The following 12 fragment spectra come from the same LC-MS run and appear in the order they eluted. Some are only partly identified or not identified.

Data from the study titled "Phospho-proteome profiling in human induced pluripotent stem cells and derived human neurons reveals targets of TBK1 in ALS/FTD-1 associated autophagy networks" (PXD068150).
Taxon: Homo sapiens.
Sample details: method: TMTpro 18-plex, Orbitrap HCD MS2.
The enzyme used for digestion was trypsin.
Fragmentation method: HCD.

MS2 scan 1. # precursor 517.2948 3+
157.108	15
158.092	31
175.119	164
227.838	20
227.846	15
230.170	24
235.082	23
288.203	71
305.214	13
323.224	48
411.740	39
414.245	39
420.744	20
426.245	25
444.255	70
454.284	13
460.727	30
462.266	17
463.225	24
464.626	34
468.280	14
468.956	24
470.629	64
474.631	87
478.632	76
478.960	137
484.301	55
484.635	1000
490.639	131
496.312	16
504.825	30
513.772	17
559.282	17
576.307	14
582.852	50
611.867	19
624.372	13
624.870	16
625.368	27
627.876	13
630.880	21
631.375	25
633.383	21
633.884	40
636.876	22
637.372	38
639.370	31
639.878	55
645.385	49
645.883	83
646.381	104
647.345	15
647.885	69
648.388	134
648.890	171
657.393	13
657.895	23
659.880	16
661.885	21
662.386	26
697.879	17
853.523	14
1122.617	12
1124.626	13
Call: none found

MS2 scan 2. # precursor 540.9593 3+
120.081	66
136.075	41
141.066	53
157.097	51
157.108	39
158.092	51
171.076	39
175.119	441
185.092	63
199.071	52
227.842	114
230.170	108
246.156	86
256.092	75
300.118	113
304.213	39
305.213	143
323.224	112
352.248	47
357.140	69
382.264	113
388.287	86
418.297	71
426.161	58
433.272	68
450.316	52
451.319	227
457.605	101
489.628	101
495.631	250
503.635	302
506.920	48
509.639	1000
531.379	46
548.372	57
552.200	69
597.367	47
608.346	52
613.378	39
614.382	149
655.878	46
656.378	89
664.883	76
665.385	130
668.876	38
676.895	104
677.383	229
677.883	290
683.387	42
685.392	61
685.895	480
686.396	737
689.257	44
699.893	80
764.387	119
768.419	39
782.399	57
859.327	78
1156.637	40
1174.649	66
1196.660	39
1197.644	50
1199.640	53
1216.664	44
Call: no reliable match

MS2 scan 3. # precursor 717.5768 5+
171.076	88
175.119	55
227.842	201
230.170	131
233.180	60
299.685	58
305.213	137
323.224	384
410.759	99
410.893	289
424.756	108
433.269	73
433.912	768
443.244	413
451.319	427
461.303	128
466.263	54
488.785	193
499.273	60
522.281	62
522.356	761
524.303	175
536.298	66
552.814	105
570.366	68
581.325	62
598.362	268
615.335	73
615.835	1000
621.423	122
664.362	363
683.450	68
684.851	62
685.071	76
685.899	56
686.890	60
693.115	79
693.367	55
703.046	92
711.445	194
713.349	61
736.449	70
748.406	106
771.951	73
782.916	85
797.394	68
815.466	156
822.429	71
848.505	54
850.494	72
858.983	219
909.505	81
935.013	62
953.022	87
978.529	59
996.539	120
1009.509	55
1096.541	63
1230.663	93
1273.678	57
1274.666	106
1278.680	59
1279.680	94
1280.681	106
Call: no peptide assigned

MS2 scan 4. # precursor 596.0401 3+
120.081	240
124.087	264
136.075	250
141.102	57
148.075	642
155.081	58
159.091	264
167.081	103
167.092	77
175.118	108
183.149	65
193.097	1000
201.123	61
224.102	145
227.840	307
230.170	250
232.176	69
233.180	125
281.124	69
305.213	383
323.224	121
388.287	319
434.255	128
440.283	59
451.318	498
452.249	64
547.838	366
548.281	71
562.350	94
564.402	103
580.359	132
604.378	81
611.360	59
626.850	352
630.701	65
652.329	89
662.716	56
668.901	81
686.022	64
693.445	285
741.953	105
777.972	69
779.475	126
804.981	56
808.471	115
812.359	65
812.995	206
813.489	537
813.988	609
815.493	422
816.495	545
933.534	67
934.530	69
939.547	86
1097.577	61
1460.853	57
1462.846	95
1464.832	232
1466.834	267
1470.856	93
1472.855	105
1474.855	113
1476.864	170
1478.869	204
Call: unassigned

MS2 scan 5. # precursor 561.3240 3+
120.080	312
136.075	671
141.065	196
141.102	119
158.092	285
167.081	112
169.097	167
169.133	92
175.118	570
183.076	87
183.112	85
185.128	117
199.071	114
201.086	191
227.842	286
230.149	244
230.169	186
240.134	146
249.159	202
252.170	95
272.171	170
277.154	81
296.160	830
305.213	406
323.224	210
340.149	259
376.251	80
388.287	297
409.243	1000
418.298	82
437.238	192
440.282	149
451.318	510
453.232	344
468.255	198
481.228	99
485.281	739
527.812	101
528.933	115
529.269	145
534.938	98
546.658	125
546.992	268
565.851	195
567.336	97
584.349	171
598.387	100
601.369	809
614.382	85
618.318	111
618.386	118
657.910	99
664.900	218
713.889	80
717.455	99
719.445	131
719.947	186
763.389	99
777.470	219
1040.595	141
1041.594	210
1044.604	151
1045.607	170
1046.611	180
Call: no reliable match

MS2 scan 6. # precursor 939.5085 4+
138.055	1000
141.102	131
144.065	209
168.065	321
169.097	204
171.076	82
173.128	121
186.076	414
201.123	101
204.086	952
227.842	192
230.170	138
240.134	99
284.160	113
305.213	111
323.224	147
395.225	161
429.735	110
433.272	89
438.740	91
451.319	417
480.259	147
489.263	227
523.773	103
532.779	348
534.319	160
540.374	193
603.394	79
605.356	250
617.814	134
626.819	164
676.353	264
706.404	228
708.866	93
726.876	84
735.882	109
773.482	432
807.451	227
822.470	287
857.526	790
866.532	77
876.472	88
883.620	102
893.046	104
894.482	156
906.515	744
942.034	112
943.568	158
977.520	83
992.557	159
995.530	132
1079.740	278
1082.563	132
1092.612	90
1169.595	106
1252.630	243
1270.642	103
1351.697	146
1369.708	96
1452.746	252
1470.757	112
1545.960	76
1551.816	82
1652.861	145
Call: unidentified

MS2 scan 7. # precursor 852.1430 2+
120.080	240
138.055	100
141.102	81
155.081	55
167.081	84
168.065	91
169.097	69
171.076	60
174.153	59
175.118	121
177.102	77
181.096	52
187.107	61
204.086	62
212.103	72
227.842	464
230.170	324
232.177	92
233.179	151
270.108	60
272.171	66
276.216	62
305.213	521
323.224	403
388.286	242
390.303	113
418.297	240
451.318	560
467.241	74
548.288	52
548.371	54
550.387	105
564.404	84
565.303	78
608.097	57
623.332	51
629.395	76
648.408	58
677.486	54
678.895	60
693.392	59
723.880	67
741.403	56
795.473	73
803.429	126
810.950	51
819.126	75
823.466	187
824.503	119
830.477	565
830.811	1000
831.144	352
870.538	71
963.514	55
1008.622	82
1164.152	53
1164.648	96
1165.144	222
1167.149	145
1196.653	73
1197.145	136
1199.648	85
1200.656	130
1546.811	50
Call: no confident match

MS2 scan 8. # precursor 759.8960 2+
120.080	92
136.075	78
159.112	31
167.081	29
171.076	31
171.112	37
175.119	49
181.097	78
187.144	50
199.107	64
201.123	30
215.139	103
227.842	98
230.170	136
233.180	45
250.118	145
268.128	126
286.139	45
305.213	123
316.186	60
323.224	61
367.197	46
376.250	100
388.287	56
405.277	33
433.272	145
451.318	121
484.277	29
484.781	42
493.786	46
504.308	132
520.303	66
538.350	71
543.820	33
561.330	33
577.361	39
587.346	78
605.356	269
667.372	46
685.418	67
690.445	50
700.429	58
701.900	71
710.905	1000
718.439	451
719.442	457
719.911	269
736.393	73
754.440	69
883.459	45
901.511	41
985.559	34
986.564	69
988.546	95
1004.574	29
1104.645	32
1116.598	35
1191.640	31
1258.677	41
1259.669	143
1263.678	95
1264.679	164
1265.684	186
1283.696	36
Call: [TMTpro]-QSFS[Phospho]FSK[TMTpro] - probable
Mods: a TMTpro tag on the N-terminus, phosphorylation on S4 and a TMTpro tag on K7 | Theoretical neutral mass: 1517.7776 Da | Order not shown by the fragments: none
Marked peaks:
ion	m/z
Imm-F	120.08
intact tag	305.21
a1	405.28
b1	433.27
y1	451.32
b2	520.30
y2	538.35
b3	667.37
y3	685.42
precursor-H3PO4^2	710.91
b4-H3PO4	736.39
y4-H3PO4	754.44
b5-H3PO4	883.46
y5-H3PO4	901.51
y6-H3PO4	988.55

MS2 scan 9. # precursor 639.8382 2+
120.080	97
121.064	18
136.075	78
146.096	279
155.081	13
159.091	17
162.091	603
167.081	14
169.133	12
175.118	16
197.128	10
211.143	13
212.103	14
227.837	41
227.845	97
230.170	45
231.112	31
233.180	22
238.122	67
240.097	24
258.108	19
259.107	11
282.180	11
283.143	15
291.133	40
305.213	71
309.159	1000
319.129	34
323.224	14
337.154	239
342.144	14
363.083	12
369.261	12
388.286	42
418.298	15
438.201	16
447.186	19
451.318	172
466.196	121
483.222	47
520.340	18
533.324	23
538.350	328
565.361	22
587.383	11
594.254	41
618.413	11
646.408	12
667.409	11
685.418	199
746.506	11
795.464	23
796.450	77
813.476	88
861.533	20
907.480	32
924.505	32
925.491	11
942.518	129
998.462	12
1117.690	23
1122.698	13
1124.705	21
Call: [Acetyl]-M[Oxidation]GLSFFSK[TMTpro] - uncertain
Marked peaks:
ion	m/z
Imm-F	120.08
intact tag	305.21
b3-H2O	342.14
b4	447.19
y1	451.32
y2-H2O	520.34
y2	538.35
b5	594.25
y3-H2O	667.41
y3	685.42

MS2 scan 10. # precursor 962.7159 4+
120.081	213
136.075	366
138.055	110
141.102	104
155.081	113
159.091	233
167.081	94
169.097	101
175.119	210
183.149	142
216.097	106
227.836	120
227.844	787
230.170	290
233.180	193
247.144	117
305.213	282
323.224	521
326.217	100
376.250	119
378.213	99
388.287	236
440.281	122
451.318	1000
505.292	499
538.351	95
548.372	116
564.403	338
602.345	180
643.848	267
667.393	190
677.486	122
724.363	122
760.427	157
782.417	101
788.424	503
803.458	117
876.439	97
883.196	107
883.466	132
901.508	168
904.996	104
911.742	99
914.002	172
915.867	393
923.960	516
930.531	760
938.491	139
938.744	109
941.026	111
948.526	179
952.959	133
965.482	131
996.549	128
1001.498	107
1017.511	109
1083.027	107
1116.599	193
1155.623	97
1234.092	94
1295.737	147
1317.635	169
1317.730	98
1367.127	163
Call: [TMTpro]-AEPWLSQPASGSAYAT[Phospho]PGAYGDIRPSAASWVGSR - favoured; else [TMTpro]-AEPWLSQPAS[Phospho]GSAYATPGAYGDIRPSAASWVGSR - outside chance; else [TMTpro]-AEPWLSQPASGS[Phospho]AYATPGAYGDIRPSAASWVGSR - outside chance
Marked peaks under the best match:
ion	m/z
Imm-Y	136.08
Imm-W	159.09
y1	175.12
ASG internal	216.10
intact tag	305.21
b1	376.25
b2	505.29
b3	602.35
y12^2	643.85
a4	760.43
b4	788.42
b5	901.51
y18^2	923.96
y19-H3PO4^2	965.48
y10	1017.51
b7	1116.60
y27-H3PO4^2	1317.64

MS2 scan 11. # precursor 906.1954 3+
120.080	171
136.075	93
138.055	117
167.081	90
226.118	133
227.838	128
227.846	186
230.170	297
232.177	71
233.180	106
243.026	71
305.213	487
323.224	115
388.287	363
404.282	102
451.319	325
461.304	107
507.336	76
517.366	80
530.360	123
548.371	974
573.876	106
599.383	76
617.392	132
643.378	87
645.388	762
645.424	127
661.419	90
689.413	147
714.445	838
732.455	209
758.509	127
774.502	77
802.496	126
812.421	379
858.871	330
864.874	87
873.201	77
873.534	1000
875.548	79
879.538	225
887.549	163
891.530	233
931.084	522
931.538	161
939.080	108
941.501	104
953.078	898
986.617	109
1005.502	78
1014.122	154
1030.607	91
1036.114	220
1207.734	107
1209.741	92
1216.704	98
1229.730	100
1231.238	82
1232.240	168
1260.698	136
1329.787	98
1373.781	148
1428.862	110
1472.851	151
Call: [TMTpro]-VVEGILDTLEGPNIPPIQRVPR - favoured
Marked peaks:
ion	m/z
intact tag	305.21
b1	404.28
a4	661.42
b4	689.41
a5	774.50
b5	802.50
b7	1030.61
b10	1373.78

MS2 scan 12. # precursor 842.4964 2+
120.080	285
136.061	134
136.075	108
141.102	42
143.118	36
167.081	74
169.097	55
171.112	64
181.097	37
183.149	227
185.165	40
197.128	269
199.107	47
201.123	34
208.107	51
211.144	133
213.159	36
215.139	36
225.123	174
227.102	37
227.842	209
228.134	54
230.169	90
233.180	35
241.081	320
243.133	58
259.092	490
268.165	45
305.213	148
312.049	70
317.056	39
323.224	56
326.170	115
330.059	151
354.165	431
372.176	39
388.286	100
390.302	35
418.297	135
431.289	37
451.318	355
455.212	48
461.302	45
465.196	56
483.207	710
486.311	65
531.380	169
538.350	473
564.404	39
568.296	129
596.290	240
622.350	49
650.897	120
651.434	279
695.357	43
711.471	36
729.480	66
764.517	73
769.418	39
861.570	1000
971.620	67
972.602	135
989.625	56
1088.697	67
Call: no confident match